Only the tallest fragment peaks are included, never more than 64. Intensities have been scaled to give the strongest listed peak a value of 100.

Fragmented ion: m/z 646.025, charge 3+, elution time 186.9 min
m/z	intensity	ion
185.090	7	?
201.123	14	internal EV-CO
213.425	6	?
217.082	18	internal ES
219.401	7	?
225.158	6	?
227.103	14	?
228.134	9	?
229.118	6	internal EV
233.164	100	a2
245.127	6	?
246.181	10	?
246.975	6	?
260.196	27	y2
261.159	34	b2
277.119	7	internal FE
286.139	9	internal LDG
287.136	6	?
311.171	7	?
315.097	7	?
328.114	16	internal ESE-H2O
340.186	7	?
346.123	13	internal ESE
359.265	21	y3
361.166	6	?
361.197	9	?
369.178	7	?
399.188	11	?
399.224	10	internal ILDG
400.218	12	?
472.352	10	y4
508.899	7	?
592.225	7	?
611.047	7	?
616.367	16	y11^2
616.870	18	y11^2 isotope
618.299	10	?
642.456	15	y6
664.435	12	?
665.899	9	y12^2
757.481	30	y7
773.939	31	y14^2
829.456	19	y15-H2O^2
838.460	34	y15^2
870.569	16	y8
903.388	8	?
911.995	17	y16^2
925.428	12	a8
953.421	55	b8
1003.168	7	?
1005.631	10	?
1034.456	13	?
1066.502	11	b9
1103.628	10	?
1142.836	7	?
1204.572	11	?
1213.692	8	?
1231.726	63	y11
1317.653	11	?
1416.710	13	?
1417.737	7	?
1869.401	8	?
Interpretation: LFESEVPEILDGLIVIK and a sodium ion in place of a proton (+21.982 Da), position not fixed by the fragments (90%)
From protein: Transcription termination/antitermination protein NusA (nusA, Q8KFT2)
Protein's organism: Chlorobaculum tepidum

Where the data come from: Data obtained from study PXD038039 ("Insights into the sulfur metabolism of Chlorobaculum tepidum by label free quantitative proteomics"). The sample is from Chlorobaculum tepidum TLS. Proteins were cut into peptides with trypsin. Fragmentation technique: HCD.